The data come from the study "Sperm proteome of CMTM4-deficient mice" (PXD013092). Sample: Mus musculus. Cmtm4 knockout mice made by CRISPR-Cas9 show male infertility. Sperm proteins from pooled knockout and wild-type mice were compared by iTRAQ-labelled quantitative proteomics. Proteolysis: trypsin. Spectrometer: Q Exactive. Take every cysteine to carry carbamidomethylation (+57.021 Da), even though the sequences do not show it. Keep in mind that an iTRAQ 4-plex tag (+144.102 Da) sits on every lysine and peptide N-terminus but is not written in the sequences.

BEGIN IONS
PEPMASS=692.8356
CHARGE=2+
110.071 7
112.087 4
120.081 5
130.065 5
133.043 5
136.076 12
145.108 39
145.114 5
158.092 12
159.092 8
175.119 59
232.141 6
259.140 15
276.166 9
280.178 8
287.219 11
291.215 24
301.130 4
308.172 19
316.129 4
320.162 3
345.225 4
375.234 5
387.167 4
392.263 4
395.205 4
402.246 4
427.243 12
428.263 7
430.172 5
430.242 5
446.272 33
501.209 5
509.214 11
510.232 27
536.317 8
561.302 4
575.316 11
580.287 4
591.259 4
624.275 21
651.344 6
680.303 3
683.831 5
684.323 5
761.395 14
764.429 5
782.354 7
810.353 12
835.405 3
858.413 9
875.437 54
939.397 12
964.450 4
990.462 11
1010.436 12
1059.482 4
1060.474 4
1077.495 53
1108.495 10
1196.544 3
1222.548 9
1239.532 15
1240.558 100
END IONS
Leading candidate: YSDNWEAVTR
Reliability: confident, 99%
Monoisotopic mass: 1383.6541 Da
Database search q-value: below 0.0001
Protein match: Cation-independent mannose-6-phosphate receptor (Igf2r, Q07113)
Organism: Mus musculus
Neutral mass: 1383.657 Da
Assignments:
imm R-NH3 112.087
imm Y 136.076
cleaved tag 145.108
y1-NH3 158.092
imm W 159.092
y1 175.119
y2-NH3 259.140
y2 276.166
a1 280.178
int. NW 301.130
b1 308.172
int. WE 316.129
y3 375.234
int. WEA 387.167
b2 395.205
y4-H2O 428.263
int. NWE 430.172
y4 446.272
int. NWEA 501.209
b3 510.232
y5 575.316
b4 624.275
prec-H2O 2+ 683.831
prec-NH3 2+ 684.323
y6 761.395
a5 782.354
b5 810.353
y7-NH3 858.413
y7 875.437
b6 939.397
y8 990.462
b7 1010.436
y9-H2O 1059.482
y9-NH3 1060.474
y9 1077.495